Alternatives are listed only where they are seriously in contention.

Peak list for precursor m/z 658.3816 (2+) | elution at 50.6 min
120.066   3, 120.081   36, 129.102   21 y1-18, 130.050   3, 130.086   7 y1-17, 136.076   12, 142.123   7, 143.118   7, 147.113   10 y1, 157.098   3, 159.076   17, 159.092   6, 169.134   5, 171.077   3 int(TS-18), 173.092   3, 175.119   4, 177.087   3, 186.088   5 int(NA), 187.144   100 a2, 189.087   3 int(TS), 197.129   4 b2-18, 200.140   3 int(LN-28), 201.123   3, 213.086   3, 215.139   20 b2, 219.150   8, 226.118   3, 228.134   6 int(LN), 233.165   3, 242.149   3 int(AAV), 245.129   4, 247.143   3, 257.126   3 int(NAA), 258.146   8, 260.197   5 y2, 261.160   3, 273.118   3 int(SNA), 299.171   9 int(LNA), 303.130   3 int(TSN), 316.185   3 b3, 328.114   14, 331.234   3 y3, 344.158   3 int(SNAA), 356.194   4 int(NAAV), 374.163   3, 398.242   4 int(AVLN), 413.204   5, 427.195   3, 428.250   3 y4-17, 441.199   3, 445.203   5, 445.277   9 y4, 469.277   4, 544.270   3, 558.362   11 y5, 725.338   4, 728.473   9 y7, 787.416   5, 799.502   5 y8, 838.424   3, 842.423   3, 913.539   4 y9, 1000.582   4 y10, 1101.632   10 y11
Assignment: TITSNAAVLNALK
Estimated confidence: 99%
Competing matches: n/a
PTMs: none; Explained intensity: 58%; Backbone bonds with an ion: 10 of 12; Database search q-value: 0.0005; From protein: Probable dipeptidyl peptidase 4 (dpp4, Q4WPH9); Observed mass: 1314.749 Da; Residues the ladder does not order: T1-I2, A7-V8

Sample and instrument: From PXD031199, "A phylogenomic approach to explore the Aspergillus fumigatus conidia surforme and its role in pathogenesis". The digestion used trypsin. The instrument used was Q Exactive HF.